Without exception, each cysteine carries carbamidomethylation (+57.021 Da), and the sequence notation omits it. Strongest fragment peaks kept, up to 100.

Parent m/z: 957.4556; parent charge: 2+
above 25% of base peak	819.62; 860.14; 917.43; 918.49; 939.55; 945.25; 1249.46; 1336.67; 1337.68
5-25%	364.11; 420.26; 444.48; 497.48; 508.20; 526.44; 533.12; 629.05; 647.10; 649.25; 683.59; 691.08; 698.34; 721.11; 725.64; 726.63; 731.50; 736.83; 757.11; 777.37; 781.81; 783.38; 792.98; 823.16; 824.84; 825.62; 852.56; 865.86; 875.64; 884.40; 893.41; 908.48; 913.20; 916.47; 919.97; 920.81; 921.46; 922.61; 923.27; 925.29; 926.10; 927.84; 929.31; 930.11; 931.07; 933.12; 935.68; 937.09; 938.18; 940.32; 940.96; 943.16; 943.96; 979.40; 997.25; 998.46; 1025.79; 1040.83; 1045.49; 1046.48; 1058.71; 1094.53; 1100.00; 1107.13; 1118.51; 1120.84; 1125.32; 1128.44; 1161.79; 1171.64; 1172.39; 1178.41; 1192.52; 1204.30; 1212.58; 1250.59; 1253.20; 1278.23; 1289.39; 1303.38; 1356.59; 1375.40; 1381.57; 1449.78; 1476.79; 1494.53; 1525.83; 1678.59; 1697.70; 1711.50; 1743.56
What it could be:
#1 FESTLSGM[Oxidation]QPDTALAMAK | almost certain
Molecular formula: C81H132N20O29S2 | Monoisotopic mass: 1912.8911 Da | Mass error: +2.9 ppm | Intensity explained: 33% | Backbone bonds with an ion: 11 of 17 | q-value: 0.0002 | Measured neutral mass: 1912.897 Da
Fragment ions: y4 (420.26) | y5 (533.12) | y9 (917.43) | y10 (1045.49) | y11 (1192.52) | y12 (1249.46) | y13 (1336.67) | y14 (1449.78) | y16++ (819.62) | b3 (364.11) | b9 (997.25) | b10 (1094.53) | b13 (1381.57) | b14 (1494.53) | b9-H2O (979.40) | b16-H2O (1678.59) | y9 13C (918.49) | y10 13C (1046.48) | y12 13C (1250.59) | y13 13C (1337.68)

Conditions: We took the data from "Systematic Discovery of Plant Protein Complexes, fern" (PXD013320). The origin of the sample is Ceratopteris richardii. Experimental condition: run type: fraction series; material: frond extract; extract: native extract, size exclusion chromatography. Cleaved with trypsin. The instrument used was Orbitrap Fusion. Fragments were measured at unit resolution, so match them within 0.5 m/z.